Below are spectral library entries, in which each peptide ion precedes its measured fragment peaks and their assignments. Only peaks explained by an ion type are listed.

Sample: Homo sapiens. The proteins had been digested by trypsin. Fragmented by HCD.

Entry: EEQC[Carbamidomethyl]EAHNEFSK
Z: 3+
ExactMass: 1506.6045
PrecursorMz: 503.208
mz_values: [101.071,102.055,110.071,120.081,129.102,130.086,147.113,231.097,234.145,241.081,416.700,616.756,624.300]
intensity_values: [571,569,538,263,1000,383,756,188,343,429,205,381,213]
label: ["immonium Q","a1","immonium H","immonium F","y1-H2O","y1-NH3","y1","a2","y2","b2-H2O","y7²⁺","y10-NH3²⁺","y5"]
Match probability: 0.99

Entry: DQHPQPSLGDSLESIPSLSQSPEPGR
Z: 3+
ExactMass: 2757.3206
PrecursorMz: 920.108
mz_values: [157.097,167.081,173.128,175.119,185.092,201.124,312.164,329.193,381.151,385.206,555.291,577.794,581.764,606.267,629.297,638.309,642.320,702.817,737.337,770.385,857.411,903.435,970.496,1057.532,1075.474,1137.560,1144.517,1154.577]
intensity_values: [29,46,122,43,40,34,44,350,49,26,252,274,41,97,45,34,222,34,51,52,203,55,94,43,34,50,92,1000]
label: ["int PS-CO","int PS-H2O","int SL-CO","y1","int PS","int SL","y3-NH3","y3","b3","int SIPS","y5","y11²⁺","b11²⁺","b5","b12-H2O²⁺","b12²⁺","y6","b13²⁺","b14-H2O²⁺","y7","y8","b8","y9","y10","b10","y11-NH3","b11-H2O","y11"]
Match probability: 0.90

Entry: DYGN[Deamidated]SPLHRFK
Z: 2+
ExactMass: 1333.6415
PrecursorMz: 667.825
mz_values: [120.081,129.101,130.087,136.075,147.112,251.102,260.087,279.096,294.179,336.119,399.242,442.757,450.281,451.146,500.272,528.782,538.179,587.341,601.309,601.802,610.313,658.822,700.423,780.443,797.476,884.508,885.365,999.537,1056.555]
intensity_values: [44,70,52,167,88,1000,44,284,56,126,277,572,120,51,184,358,89,178,68,33,284,248,52,38,658,258,46,183,499]
label: ["immonium F","y1-H2O","y1-NH3","immonium Y","y1","a2","int GN[Deamidated]S","b2","y2","b3","y6²⁺","y7²⁺","y3","b4","y8²⁺","y9²⁺","b5","y4","y10-H2O²⁺","y10-NH3²⁺","y10²⁺","precursor-H2O²⁺","y5","y6-NH3","y6","y7","b8","y8","y9"]
Match probability: 0.99